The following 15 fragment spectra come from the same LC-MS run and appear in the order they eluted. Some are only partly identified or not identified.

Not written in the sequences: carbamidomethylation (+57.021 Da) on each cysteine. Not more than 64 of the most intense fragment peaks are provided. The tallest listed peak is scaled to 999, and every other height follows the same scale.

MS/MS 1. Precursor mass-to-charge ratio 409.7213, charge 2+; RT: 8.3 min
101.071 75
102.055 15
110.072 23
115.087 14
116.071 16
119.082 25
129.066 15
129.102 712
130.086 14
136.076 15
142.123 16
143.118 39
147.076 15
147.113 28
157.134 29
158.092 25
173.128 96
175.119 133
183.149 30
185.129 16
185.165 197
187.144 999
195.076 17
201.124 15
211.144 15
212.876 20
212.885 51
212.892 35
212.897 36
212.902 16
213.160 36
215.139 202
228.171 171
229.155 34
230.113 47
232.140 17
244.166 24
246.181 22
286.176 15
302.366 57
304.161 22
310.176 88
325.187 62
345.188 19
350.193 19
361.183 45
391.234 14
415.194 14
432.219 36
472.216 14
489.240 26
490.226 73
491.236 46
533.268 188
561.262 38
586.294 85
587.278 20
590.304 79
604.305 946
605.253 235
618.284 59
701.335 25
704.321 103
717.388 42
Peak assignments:
y1 +R	175.119
y2 +E	304.161
y3 +Q	432.219
y4 +T	533.268
y5 +A	604.305
y6 +L	717.388
b2 +TL	215.139
b3 +A	286.176
y1-NH3	158.092
y3-NH3	415.194
y5-H2O	586.294
y5-NH3	587.278
y6-H2O(2+)	350.193
a2	187.144
int(LA-CO)	157.134
int(LA)	185.129
int(TQ)	230.113
imm(Q)	101.071
imm(E)	102.055
Match: TLATQER (prob. 99%)
Elemental formula: C33H59N11O13
Error: -1.6 ppm
Explained intensity: 52%
Termini: one end was not made by the enzyme

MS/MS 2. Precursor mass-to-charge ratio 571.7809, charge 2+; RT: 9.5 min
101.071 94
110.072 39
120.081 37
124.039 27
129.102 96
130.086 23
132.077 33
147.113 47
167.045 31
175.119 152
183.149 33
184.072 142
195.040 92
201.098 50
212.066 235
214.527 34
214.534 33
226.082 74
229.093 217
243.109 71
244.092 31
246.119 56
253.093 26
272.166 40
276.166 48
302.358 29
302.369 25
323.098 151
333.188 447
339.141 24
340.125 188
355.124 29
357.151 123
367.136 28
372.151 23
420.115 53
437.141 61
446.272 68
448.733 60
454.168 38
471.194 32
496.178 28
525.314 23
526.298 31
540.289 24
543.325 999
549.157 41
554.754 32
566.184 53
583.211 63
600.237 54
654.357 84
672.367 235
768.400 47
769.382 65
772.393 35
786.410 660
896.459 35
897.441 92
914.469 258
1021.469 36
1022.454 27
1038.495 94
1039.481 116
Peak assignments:
y1 +R	175.119
y2 +T	276.166
y3 +G	333.188
y4 +I	446.272
y5 +P	543.325
y5(2+)	272.166
y6 +E	672.367
y7 +N	786.410
y8 +Q	914.469
b2 +NN	229.093
b3 +Q	357.151
b4 +N	471.194
b5 +E	600.237
y5-H2O	525.314
y5-NH3	526.298
y6-H2O	654.357
y7-H2O	768.400
y7-NH3	769.382
y8-H2O	896.459
y8-NH3	897.441
y8-H2O(2+)	448.733
b2-NH3	212.066
b3-H2O	339.141
b3-NH3	340.125
b4-NH3	454.168
b5-NH3	583.211
a2	201.098
int(NE-H2O)	226.082
int(NQ)	243.109
int(NE)	244.092
int(QNE)	372.151
imm(Q)	101.071
Match: NNQNEPIGTR (prob. 99%)
Elemental formula: C45H75N17O18
Error: -0.3 ppm
Explained intensity: 74%
Termini: one end was not made by the enzyme

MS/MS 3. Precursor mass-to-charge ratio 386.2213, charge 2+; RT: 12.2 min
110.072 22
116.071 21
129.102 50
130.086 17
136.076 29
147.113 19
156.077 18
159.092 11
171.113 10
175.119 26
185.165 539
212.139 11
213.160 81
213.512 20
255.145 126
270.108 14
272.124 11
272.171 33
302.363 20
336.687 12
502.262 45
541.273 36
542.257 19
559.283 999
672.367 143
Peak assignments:
y1 +R	175.119
y2 +P	272.171
y4 +SE(me)	502.262
y5 +G	559.283
y6 +I	672.367
y6(2+)	336.687
b2 +VI	213.160
y2-NH3	255.145
y5-H2O	541.273
y5-NH3	542.257
a2	185.165
int(IG)	171.113
Match: VIGSE(me)PR (prob. 90%)
Elemental formula: C33H58N10O11
Error: -0.8 ppm
Explained intensity: 89%

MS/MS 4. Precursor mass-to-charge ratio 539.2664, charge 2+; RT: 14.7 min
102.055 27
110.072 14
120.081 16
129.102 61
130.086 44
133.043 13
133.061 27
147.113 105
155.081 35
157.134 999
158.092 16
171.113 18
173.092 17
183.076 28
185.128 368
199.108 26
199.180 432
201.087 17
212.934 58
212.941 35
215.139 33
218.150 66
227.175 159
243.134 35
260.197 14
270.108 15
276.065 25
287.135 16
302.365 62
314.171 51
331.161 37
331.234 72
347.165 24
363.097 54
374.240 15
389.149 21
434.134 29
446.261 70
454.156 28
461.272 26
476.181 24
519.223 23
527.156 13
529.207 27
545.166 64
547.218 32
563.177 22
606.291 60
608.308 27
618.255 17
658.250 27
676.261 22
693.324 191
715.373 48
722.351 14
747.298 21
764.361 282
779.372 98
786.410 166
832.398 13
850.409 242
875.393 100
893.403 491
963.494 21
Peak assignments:
y1 +K	147.113
y2 +A	218.150
y3 +L	331.234
y4 +D	446.261
y5 +C	606.291
y6 +S	693.324
y6(2+)	347.165
y7 +A	764.361
y8 +E	893.403
b2 +AI	185.128
b3 +E	314.171
b7	747.298
y1-H2O	129.102
y1-NH3	130.086
y8-H2O	875.393
a2	157.134
int(EA-CO)	173.092
int(EA-H2O)	183.076
int(EA)	201.087
int(IE-CO)	215.139
int(IE)	243.134
int(CD)	276.065
int(SCD)	363.097
int(CDL)	389.149
int(ASCD)	434.134
int(SCDL)	476.181
imm(E)	102.055
imm(C(cam))	133.043
Match: AIEASCDLAK (prob. 99%)
Elemental formula: C44H76N12O17S
Error: +1.0 ppm
Explained intensity: 63%
Termini: one end was not made by the enzyme

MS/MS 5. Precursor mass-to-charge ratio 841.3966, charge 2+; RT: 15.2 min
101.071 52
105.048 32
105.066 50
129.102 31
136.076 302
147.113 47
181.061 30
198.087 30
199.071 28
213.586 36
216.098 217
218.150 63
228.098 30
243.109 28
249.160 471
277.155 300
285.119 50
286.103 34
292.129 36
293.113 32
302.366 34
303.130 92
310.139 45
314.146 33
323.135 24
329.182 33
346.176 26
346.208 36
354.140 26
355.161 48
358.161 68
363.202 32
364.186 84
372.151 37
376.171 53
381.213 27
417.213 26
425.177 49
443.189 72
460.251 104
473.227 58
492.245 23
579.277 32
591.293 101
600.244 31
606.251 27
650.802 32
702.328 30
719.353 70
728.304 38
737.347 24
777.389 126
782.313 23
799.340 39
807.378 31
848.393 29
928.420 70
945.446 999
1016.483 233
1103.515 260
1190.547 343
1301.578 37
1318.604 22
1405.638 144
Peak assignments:
y1 +K	147.113
y2 +A	218.150
y3 +Q	346.208
y4 +N	460.251
y5 +M	591.293
y6 +Q	719.353
y7 +E	848.393
y8 +P	945.446
y8(2+)	473.227
y9 +A	1016.483
y10 +S	1103.515
y11 +S	1190.547
y12 +Q	1318.604
y13 +S	1405.638
b2 +YL	277.155
b3 +S	364.186
b4 +Q	492.245
b5 +S	579.277
b7 +SA	737.347
y1-H2O	129.102
y3-NH3	329.182
y6-NH3	702.328
y8-NH3	928.420
y12-NH3	1301.578
y12-H2O(2+)	650.802
b3-H2O	346.176
a2	249.160
int(SQ-H2O)	198.087
int(SQ)	216.098
int(NQ)	243.109
int(SQS-H2O)	285.119
int(SQS)	303.130
int(NQA)	314.146
int(PEQ)	355.161
int(PEQMN)	600.244
int(PEQMNQ)	728.304
imm(Q)	101.071
imm(Y)	136.076
Match: YLSQSSAPEQMNQAK (prob. 99%)
Elemental formula: C70H112N20O26S
Error: +0.5 ppm
Explained intensity: 82%
Termini: one end was not made by the enzyme

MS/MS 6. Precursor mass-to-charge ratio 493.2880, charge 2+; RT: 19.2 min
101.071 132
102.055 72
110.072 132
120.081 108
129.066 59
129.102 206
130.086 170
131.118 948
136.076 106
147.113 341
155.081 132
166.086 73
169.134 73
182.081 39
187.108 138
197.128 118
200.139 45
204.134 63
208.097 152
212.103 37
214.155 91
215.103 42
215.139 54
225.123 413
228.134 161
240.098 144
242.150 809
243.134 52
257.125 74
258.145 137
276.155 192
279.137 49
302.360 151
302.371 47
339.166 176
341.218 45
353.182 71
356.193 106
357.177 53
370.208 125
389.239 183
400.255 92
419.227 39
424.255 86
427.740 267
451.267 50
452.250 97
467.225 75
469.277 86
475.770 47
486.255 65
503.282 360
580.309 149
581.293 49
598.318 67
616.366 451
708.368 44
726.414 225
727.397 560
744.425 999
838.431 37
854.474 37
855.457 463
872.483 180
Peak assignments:
y1 +K	147.113
y2 +E	276.155
y3 +L	389.239
y4 +N	503.282
y5 +L	616.366
y6 +Q	744.425
y7 +Q	872.483
b2 +LQ	242.150
b3 +Q	370.208
y1-H2O	129.102
y1-NH3	130.086
y2-H2O	258.145
y4-NH3	486.255
y6-H2O	726.414
y6-NH3	727.397
y7-H2O	854.474
y7-NH3	855.457
y7-H2O(2+)	427.740
b2-NH3	225.123
b3-NH3	353.182
b5-NH3	580.309
a2	214.155
int(LN-CO)	200.139
int(LE-CO)	215.139
int(LN)	228.134
int(LE)	243.134
int(QQ)	257.125
int(NLE-H2O)	339.166
int(LNL)	341.218
int(QLN)	356.193
int(NLE)	357.177
int(QLNL)	469.277
imm(Q)	101.071
imm(E)	102.055
Match: LQQLNLEK (prob. 99%)
Elemental formula: C43H76N12O14
Error: +1.1 ppm
Explained intensity: 70%
Termini: one end was not made by the enzyme

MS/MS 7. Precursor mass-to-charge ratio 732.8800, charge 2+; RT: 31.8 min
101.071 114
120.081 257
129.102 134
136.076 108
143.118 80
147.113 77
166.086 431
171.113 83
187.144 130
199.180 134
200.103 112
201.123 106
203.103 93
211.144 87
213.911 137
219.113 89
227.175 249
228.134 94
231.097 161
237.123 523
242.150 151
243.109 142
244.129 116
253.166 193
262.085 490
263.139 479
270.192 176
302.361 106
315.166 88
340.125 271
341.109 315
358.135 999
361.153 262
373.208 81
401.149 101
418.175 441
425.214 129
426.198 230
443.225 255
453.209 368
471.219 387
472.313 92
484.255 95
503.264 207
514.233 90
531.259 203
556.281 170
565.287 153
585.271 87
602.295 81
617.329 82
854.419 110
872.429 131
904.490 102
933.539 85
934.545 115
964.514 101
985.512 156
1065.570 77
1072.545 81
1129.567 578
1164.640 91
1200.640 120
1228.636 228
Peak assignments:
y1 +F	166.086
y2 +A	237.123
b2 +IR	270.192
b8	872.429
b9 +I	985.512
b10 +S	1072.545
b11 +G	1129.567
b11(2+)	565.287
b12 +V	1228.636
y2-H2O	219.113
b2-NH3	253.166
b8-H2O	854.419
b9-H2O(2+)	484.255
b11-CH4SO	1065.570
b11-H2O(2+)	556.281
b12-CH4SO	1164.640
a12	1200.640
int(GVA)	228.134
int(SGV)	244.129
int(SGVA)	315.166
int(ATIS)	373.208
imm(F)	120.081
Match: IRPGM(ox)EATISGVAF (prob. 98%)
Elemental formula: C64H105N17O20S
Error: +0.8 ppm
Explained intensity: 33%
Termini: one end was not made by the enzyme

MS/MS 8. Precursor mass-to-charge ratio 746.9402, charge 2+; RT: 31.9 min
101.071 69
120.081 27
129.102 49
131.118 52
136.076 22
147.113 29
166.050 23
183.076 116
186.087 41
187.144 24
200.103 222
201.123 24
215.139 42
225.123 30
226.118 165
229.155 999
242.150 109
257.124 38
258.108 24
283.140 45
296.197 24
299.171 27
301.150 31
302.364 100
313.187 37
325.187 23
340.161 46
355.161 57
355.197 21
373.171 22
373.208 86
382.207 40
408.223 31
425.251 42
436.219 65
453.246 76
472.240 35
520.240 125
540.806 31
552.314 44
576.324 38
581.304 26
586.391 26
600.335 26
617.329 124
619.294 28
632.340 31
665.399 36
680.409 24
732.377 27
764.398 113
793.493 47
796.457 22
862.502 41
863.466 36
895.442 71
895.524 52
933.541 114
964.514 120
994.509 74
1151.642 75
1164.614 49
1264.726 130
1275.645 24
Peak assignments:
y2 +PL	229.155
b2 +LT	215.139
b4 +QE	472.240
b5 +K	600.335
b7 +PV	796.457
b8 +V	895.524
b10(2+) +GQ	540.806
b11 +A	1151.642
b11(2+)	576.324
b12 +I	1264.726
b3-H2O	325.187
a2	187.144
int(GQA)	257.124
int(PVV)	296.197
int(QAI)	313.187
int(EKP)	355.197
int(PVVGQA)	552.314
imm(Q)	101.071
Match: LTQEKPVVGQAIPL (prob. 99%)
Elemental formula: C68H117N17O20
Error: -0.2 ppm
Explained intensity: 39%
Termini: one end was not made by the enzyme

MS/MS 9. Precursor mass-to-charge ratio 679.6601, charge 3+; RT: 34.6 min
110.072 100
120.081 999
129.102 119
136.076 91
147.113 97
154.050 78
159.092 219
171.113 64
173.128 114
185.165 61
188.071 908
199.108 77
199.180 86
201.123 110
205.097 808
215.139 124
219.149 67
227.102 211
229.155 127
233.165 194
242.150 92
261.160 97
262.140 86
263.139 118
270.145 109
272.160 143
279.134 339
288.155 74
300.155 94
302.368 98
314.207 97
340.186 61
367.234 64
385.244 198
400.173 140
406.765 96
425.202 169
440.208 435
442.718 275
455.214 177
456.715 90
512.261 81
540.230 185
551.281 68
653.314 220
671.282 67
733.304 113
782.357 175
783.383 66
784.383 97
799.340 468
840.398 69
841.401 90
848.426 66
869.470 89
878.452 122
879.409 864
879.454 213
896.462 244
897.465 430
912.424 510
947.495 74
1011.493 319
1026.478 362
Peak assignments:
y1 +K	147.113
y2 +D	262.140
y3 +Y	425.202
y4 +D	540.230
y5 +I	653.314
y6 +E	782.357
y7 +P	879.409
y7(2+)	440.208
y8 +F	1026.478
b6	671.282
b7 +Q	799.340
b7(2+)	400.173
b8 +I	912.424
b8(2+)	456.715
b9 +V	1011.493
y1-H2O	129.102
b8-CH4SO	848.426
b9-CH4SO	947.495
int(GI)	171.113
int(PE-CO)	199.108
int(PE)	227.102
int(QI)	242.150
int(PEI)	340.186
int(PEID)	455.214
int(PEIDYD)	733.304
imm(H)	110.072
imm(F)	120.081
imm(Y)	136.076
Match: SM(ox)GIHEQIVFPEIDYDK (prob. 98%)
Elemental formula: C91H137N21O30S
Error: +1.2 ppm
Explained intensity: 51%
Termini: one end was not made by the enzyme

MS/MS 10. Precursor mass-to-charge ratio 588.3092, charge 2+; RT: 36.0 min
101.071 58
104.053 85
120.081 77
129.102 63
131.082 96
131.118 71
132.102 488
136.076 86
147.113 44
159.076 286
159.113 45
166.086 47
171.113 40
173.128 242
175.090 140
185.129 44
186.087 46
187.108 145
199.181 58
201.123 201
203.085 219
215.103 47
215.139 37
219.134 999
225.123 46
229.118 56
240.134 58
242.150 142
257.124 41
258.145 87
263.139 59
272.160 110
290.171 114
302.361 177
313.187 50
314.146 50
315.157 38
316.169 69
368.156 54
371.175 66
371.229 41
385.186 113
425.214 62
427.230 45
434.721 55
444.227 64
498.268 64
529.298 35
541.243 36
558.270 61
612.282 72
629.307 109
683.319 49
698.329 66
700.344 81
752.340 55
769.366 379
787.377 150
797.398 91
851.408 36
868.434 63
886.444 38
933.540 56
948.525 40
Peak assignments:
y1 +L	132.102
y2 +S	219.134
y3 +A	290.171
b2 +MA	203.085
b3 +L	316.169
b4 +Q	444.227
b5 +N	558.270
b6 +A	629.307
b7 +A	700.344
b8 +S	787.377
b9 +V	886.444
y2-H2O	201.123
y3-H2O	272.160
y4-H2O	371.229
y6-H2O	529.298
b5-NH3	541.243
b6-NH3	612.282
b7-NH3	683.319
b8-H2O	769.366
b9-H2O	868.434
a2	175.090
int(AS-CO)	131.082
int(AS)	159.076
int(SV-CO)	159.113
int(VA)	171.113
int(AL)	185.129
int(NA)	186.087
int(SV)	187.108
int(ASV-H2O)	240.134
int(LQ)	242.150
int(NAA)	257.124
int(ASV)	258.145
int(ALQ)	313.187
int(QNA)	314.146
int(QNAA)	385.186
int(ALQN)	427.230
imm(Q)	101.071
imm(M)	104.053
Match: MALQNAASVASL (prob. 99%)
Elemental formula: C49H86N14O17S
Error: +1.9 ppm
Explained intensity: 73%
Termini: one end was not made by the enzyme

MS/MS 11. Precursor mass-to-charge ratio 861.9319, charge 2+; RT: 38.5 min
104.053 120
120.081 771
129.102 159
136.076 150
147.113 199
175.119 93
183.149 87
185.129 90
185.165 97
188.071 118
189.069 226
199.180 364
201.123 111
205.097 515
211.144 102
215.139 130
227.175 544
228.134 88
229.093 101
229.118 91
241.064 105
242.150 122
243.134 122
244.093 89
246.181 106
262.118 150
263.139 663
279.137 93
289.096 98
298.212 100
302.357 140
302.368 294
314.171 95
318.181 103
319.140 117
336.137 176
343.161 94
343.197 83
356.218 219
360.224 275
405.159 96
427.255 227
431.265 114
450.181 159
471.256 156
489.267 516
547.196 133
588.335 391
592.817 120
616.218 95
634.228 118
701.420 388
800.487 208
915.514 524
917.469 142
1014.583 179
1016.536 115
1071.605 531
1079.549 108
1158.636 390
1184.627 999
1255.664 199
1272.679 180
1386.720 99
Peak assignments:
y1 +K	147.113
y2 +V	246.181
y3 +N	360.224
y4 +E	489.267
y5 +V	588.335
y6 +L	701.420
y7 +V	800.487
y8 +D	915.514
y9 +V	1014.583
y10 +G	1071.605
y11 +S	1158.636
y12 +N	1272.679
y13 +N	1386.720
b2 +MG	189.069
b3 +F	336.137
b4 +N	450.181
y1-H2O	129.102
y3-NH3	343.197
y4-H2O	471.256
y12-NH3	1255.664
b5-NH3	547.196
b6-NH3	634.228
int(VE-CO)	201.123
int(GF)	205.097
int(NN)	229.093
int(VE)	229.118
int(EN)	244.093
int(FN)	262.118
int(VDV)	314.171
int(GFN)	319.140
int(VEN)	343.161
int(VDVL)	427.255
imm(M)	104.053
imm(F)	120.081
Match: MGFNNSGVDVLVENVK via the M+1 peak (prob. 99%)
Elemental formula: C74H120N20O25S
Explained intensity: 58%

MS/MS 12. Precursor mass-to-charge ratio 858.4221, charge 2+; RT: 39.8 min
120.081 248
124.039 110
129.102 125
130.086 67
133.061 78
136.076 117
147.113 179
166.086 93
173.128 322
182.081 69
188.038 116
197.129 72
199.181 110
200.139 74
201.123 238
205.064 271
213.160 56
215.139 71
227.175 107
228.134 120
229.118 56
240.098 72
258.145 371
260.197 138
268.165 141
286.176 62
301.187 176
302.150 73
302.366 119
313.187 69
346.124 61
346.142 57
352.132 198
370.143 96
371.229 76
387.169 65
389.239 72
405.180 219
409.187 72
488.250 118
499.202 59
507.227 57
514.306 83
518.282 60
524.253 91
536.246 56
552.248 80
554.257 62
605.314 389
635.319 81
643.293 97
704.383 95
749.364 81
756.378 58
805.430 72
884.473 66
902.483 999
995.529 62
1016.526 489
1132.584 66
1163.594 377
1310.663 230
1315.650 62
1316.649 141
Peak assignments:
y1 +K	147.113
y2 +I	260.197
y3 +E	389.239
y4 +E	518.282
y5 +S	605.314
y6 +V	704.383
y7 +T	805.430
y8 +P	902.483
y9 +N	1016.526
y10 +F	1163.594
y11 +F	1310.663
b2 +SL	201.123
b3 +G	258.145
b4 +M(ox)	405.180
b5 +F	552.248
y1-H2O	129.102
y1-NH3	130.086
y3-H2O	371.229
y8-H2O	884.473
b4-H2O	387.169
b5-CH4SO	488.250
b6-CH4SO	635.319
b7-CH4SO	749.364
a2	173.128
a5	524.253
int(GM(ox))	205.064
int(SEE)	346.124
int(GM(ox)F)	352.132
int(FFN)	409.187
int(GM(ox)FF)	499.202
int(PTVSEE)	643.293
imm(F)	120.081
Match: SLGM(ox)FFNPTVSEEIK via the M+1 peak (prob. 50%); SLGM(ox)FFNPTVSEELK via the M+1 peak (prob. 50%)

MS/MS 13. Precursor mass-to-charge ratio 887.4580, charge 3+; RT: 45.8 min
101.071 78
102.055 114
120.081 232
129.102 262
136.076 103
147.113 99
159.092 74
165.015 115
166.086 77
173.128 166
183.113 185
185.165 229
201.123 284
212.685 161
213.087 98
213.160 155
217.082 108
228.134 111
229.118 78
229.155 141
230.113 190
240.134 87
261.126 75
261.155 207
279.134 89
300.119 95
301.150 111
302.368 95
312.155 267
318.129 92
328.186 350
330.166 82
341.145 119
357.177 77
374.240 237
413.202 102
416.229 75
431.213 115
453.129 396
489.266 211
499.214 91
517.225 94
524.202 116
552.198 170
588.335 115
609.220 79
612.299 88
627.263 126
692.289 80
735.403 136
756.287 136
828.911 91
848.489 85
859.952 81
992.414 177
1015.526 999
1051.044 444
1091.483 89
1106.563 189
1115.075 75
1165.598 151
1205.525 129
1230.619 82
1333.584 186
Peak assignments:
y1 +K	147.113
y2 +N	261.155
y3 +L	374.240
y4 +D	489.266
y5 +V	588.335
y6 +F	735.403
y7 +L	848.489
y14(2+)	859.952
y17(2+) +PVD	1015.526
y18(2+) +A	1051.044
y19(2+) +Q	1115.075
y20(2+) +T	1165.598
b2 +LS	201.123
b3 +E	330.166
b4 +T	431.213
y1-H2O	129.102
y19-NH3(2+)	1106.563
b2-H2O	183.113
b3-H2O	312.155
b4-H2O	413.202
b6-H2O	612.299
a2	173.128
int(SE)	217.082
int(LN)	228.134
int(DI)	229.118
int(TQ)	230.113
int(SET-H2O)	300.119
int(TQA)	301.150
int(SET)	318.129
int(VDL)	328.186
imm(Q)	101.071
imm(E)	102.055
imm(F)	120.081
Match: LSETQAPVDDEIREDILFVDLNK via the M+1 peak (prob. 99%)
Elemental formula: C116H187N29O42
Explained intensity: 62%

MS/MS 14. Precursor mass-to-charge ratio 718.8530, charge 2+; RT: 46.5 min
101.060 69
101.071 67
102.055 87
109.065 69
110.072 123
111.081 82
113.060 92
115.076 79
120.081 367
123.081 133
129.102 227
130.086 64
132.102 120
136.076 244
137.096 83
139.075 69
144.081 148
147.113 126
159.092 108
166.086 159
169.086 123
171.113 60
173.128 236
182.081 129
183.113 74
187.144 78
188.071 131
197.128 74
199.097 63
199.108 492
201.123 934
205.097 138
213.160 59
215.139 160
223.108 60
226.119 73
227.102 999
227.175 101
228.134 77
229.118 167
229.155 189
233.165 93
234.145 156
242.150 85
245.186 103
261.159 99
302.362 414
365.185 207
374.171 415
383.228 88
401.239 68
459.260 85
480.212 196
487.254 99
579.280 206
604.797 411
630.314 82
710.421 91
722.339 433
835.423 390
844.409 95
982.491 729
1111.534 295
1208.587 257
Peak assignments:
y1 +K	147.113
y2 +S	234.145
y3 +M	365.185
y4 +D	480.212
y5 +V	579.280
y6 +E(me)	722.339
y7 +I	835.423
y8 +F	982.491
y9 +E	1111.534
y10 +P	1208.587
y10(2+)	604.797
b2 +DL	229.118
y1-H2O	129.102
y1-NH3	130.086
a2	201.123
int(PE-CO)	199.108
int(PE)	227.102
int(FI-CO)	233.165
int(FI)	261.159
int(PEF)	374.171
int(LPEF)	487.254
int(PEFIE(me))	630.314
imm(E)	102.055
imm(F)	120.081
Match: DLPEFIE(me)VDMSK (prob. 90%)
Elemental formula: C64H101N13O22S
Error: +0.7 ppm
Explained intensity: 63%

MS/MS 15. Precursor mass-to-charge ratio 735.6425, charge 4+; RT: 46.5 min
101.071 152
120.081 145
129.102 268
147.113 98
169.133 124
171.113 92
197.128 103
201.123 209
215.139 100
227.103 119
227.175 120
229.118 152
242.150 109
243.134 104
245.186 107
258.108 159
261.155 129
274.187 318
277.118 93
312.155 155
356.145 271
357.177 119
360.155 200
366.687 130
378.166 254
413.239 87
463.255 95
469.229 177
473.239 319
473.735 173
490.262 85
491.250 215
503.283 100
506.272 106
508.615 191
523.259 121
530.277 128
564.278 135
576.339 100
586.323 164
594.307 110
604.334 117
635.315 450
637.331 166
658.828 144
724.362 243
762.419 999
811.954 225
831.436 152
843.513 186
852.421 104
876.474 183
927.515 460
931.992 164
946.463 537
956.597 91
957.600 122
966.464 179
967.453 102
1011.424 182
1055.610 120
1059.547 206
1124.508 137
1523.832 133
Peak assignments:
y1 +K	147.113
y2 +N	261.155
y4 +EL	503.283
y8	927.515
y9 +K	1055.610
y13	1523.832
y13(2+)	762.419
y13(3+)	508.615
y14(2+) +V	811.954
y15(2+) +E	876.474
b5	506.272
b6 +E	635.315
b7(2+) +P	366.687
b8 +V	831.436
b9 +D	946.463
b9(2+)	473.735
b10 +L	1059.547
b10(2+)	530.277
b11(2+) +Q	594.307
b12(2+) +E	658.828
y1-H2O	129.102
y10-NH3(2+)	576.339
y16-NH3(2+)	931.992
int(PV-CO)	169.133
int(PV)	197.128
int(DL-CO)	201.123
int(LE-CO)	215.139
int(EP)	227.103
int(DL)	229.118
int(LQ)	242.150
int(LE)	243.134
int(QE)	258.108
int(PVD)	312.155
int(PEE)	356.145
int(DLQ)	357.177
int(PEEI)	469.229
int(PSHLE)	564.278
imm(Q)	101.071
Match: APSHLEPVDLQEVPEEIKPVIDELNK via the M+1 peak (prob. 99%)
Elemental formula: C131H212N32O44
Explained intensity: 65%

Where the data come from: The origin of the sample is Legionella pneumophila. Sucrose gradient membrane fractionation into 12 fractions, optional 8 M urea extraction, SDS-PAGE, in-gel trypsin/chymotrypsin digestion; Easy-nLC 1200 reversed phase 57 or 87 min gradient, Q Exactive HF data-dependent HCD. Enzymatic digestion was performed using trypsin. The experiment used HCD for fragmentation.